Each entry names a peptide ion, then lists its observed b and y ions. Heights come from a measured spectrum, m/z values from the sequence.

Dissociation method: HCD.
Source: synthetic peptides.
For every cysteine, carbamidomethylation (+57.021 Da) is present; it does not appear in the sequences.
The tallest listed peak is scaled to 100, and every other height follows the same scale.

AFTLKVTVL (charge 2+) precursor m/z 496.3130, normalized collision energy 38
132.102 ... 100 "y1"
219.113 ... 57 "b2"
231.170 ... 22 "y2"
320.160 ... 55 "b3"
332.218 ... 2 "y3"
431.286 ... 2 "y4"
433.245 ... 12 "b4"
559.381 ... 22 "y5"
561.340 ... 7 "b5"
660.408 ... 26 "b6"
672.465 ... 6 "y6"
761.456 ... 21 "b7"
773.513 ... 7 "y7"
860.524 ... 2 "b8"

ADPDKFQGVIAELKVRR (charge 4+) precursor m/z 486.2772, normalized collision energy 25
187.071 ... 30 "b2"
336.237 ... 2 "y5 2+"
436.277 ... 4 "y7 2+"
492.819 ... 7 "y8 2+"
515.319 ... 3 "y13 3+"
553.662 ... 4 "y14 3+"
570.864 ... 4 "y10 2+"
586.012 ... 100 "y15 3+"
624.355 ... 4 "y16 3+"
634.893 ... 1 "y11 2+"
708.428 ... 2 "y12 2+"
772.475 ... 1 "y13 2+"

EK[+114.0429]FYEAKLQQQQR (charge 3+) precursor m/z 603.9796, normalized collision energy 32
175.119 ... 9 "y1"
303.178 ... 7 "y2"
344.180 ... 1 "y5 2+"
372.188 ... 9 "b2"
400.722 ... 3 "y6 2+"
431.236 ... 15 "y3"
464.770 ... 20 "y7 2+"
500.288 ... 45 "y8 2+"
519.256 ... 6 "b3"
559.295 ... 36 "y4"
564.810 ... 33 "y9 2+"
646.341 ... 66 "y10 2+"
682.320 ... 1 "b4"
687.353 ... 54 "y5"
719.875 ... 100 "y11 2+"
800.437 ... 56 "y6"
811.362 ... 1 "b5"
840.944 ... 2 "y12 2+"
882.399 ... 1 "b6"
928.532 ... 12 "y7"
999.569 ... 12 "y8"
1128.612 ... 7 "y9"

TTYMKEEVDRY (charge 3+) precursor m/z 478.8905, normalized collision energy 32
182.081 ... 13 "y1"
203.103 ... 24 "b2"
338.182 ... 24 "y2"
453.209 ... 26 "y3"
469.733 ... 65 "y7 2+"
535.253 ... 48 "y8 2+"
552.278 ... 32 "y4"
616.784 ... 45 "y9 2+"
667.308 ... 16 "y10 2+"
681.320 ... 56 "y5"
810.363 ... 100 "y6"
938.458 ... 67 "y7"
1069.498 ... 20 "y8"

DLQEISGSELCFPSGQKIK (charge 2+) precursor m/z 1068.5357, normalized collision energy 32
147.113 ... 7 "y1"
229.118 ... 22 "b2"
260.197 ... 6 "y2"
357.177 ... 46 "b3"
388.292 ... 7 "y3"
486.219 ... 100 "b4"
516.350 ... 3 "y4"
573.372 ... 10 "y5"
599.304 ... 17 "b5"
660.404 ... 7 "y6"
686.336 ... 8 "b6"
725.872 ... 2 "y13 2+"
743.357 ... 2 "b7"
757.457 ... 76 "y7"
769.388 ... 4 "y14 2+"
825.930 ... 5 "y15 2+"
830.389 ... 4 "b8"
890.451 ... 7 "y16 2+"
904.525 ... 24 "y8"
954.480 ... 8 "y17 2+"
959.432 ... 4 "b9"
1011.022 ... 3 "y18 2+"
1064.556 ... 23 "y9"
1072.516 ... 3 "b10"
1177.640 ... 14 "y10"
1306.682 ... 9 "y11"
1393.714 ... 8 "y12"
1450.736 ... 20 "y13"
1537.768 ... 35 "y14"
1650.852 ... 6 "y15"

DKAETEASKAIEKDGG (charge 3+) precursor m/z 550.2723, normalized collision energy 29
133.061 ... 3 "y2"
244.129 ... 20 "b2"
248.088 ... 3 "y3"
315.166 ... 7 "b3"
345.177 ... 2 "y7 2+"
373.172 ... 2 "b7 2+"
376.183 ... 7 "y4"
409.224 ... 5 "y8 2+"
444.209 ... 3 "b4"
452.740 ... 3 "y9 2+"
480.735 ... 2 "b9 2+"
488.259 ... 9 "y10 2+"
505.225 ... 11 "y5"
516.254 ... 7 "b10 2+"
545.257 ... 8 "b5"
552.780 ... 3 "y11 2+"
572.796 ... 3 "b11 2+"
603.304 ... 16 "y12 2+"
618.309 ... 14 "y6"
637.317 ... 7 "b12 2+"
667.825 ... 27 "y13 2+"
674.299 ... 4 "b6"
689.346 ... 20 "y7"
701.365 ... 4 "b13 2+"
703.344 ... 100 "y14 2+"
745.336 ... 3 "b7"
758.878 ... 2 "b14 2+"
767.391 ... 1 "y15 2+"
817.441 ... 2 "y8"
832.368 ... 6 "b8"
904.473 ... 3 "y9"
960.463 ... 2 "b9"
975.511 ... 2 "y10"

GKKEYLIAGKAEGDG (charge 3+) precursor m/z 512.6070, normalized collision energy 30
186.124 ... 9 "b2"
191.066 ... 6 "y2"
248.088 ... 2 "y3"
314.219 ... 2 "b3"
352.664 ... 3 "y8 2+"
360.208 ... 24 "b6 2+"
377.130 ... 1 "y4"
409.206 ... 5 "y9 2+"
416.750 ... 17 "b7 2+"
443.261 ... 4 "b4"
448.167 ... 4 "y5"
452.269 ... 3 "b8 2+"
576.262 ... 7 "y6"
606.325 ... 11 "b5"
633.284 ... 46 "y7"
644.867 ... 2 "b12 2+"
673.377 ... 3 "b13 2+"
675.849 ... 2 "y13 2+"
704.321 ... 100 "y8"
719.409 ... 49 "b6"
730.891 ... 6 "b14 2+"
817.405 ... 20 "y9"
832.493 ... 7 "b7"
903.530 ... 1 "b8"

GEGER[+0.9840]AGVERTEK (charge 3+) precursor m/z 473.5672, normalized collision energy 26
147.113 ... 5 "y1"
187.071 ... 41 "b2"
244.093 ... 4 "b3"
381.211 ... 2 "y6 2+"
409.722 ... 11 "y7 2+"
445.241 ... 29 "y8 2+"
523.783 ... 14 "y9 2+"
533.304 ... 2 "y4"
588.304 ... 7 "y10 2+"
616.815 ... 100 "y11 2+"
662.347 ... 4 "y5"
818.437 ... 8 "y7"
889.474 ... 9 "y8"

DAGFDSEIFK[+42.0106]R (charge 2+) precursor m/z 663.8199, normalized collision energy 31
175.119 ... 12 "y1"
187.071 ... 31 "b2"
244.093 ... 45 "b3"
345.224 ... 14 "y2"
391.161 ... 9 "b4"
492.293 ... 54 "y3"
506.188 ... 4 "b5"
593.220 ... 2 "b6"
605.377 ... 46 "y4"
722.263 ... 3 "b7"
734.420 ... 27 "y5"
821.452 ... 64 "y6"
936.479 ... 100 "y7"
1083.547 ... 15 "y8"
1140.568 ... 22 "y9"